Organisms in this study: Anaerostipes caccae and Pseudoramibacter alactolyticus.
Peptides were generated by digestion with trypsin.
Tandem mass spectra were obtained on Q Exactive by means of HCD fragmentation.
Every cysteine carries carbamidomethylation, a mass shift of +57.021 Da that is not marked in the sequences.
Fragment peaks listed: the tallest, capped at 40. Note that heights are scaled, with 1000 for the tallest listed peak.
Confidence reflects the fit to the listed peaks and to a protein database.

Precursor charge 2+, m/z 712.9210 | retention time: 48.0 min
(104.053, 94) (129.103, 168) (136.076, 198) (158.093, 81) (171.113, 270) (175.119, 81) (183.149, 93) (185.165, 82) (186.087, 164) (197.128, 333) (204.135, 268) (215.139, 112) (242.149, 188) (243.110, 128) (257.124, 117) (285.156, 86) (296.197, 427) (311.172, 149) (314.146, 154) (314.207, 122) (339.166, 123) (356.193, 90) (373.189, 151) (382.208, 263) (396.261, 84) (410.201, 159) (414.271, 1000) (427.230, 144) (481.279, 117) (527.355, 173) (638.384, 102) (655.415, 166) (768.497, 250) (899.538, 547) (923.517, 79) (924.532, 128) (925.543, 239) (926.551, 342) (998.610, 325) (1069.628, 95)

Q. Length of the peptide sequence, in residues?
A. 14 amino acid residues.

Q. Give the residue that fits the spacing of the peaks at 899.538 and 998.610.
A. Difference 99.072, in line with valine (V) (residue mass 99.068).

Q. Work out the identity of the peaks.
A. 204.14 y2, 414.27 y4, 527.36 y5, 655.42 y6, 768.50 y7, 899.54 y8, 998.61 y9, 171.11 b2, 242.15 b3, 356.19 b4, 427.23 b5, 129.10 y1-H2O, 396.26 y4-H2O, 638.38 y6-NH3, 339.17 b4-NH3, 410.20 b5-NH3, 158.09 int. AN-CO, 186.09 int. AN, 243.11 int. GAN, 257.12 int. ANA, 285.16 int. NAV, 314.15 int. GANA, 373.19 int. MIQ, 104.05 imm M

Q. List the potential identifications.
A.
1. LGANAVMIQLPIGK: 0.99